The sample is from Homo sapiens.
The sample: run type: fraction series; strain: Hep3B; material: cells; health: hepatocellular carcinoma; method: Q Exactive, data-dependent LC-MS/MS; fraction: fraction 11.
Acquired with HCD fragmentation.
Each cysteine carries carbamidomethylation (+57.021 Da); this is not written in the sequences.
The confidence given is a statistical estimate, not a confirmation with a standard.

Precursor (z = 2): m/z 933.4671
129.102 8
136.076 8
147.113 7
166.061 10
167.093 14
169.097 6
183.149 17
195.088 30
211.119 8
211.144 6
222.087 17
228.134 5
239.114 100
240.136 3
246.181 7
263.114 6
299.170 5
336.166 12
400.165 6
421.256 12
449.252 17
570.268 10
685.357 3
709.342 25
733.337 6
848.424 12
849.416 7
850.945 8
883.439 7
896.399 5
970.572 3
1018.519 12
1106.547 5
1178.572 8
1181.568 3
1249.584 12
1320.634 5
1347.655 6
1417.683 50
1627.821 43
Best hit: THPIPAACGIYYFEVK, probability 99%
Mods: only the fixed ones | Monoisotopic mass: 1864.9182 Da | Precursor error: +0.8 ppm | Explained intensity: 75% | Backbone bonds with an ion: 11 of 15
Fragment ions: 147.113 = y1+, 246.181 = y2+, 685.357 = y5+, 1178.572 = y9+, 1249.584 = y10+, 1320.634 = y11+, 1417.683 = y12+, 709.342 = y12++, 1627.821 = y14+, 239.114 = b2+, 336.166 = b3+, 449.252 = b4+, 848.424 = b8+, 1018.519 = b10+, 1181.568 = b11+, 129.102 = y1-H2O+, 211.119 = a2+, 421.256 = a4+, 169.097 = int PA, 183.149 = int PI-CO, 211.144 = int PI, 240.136 = int PAA, 400.165 = int PAAC, 570.268 = int PAACGI, 136.076 = Y immonium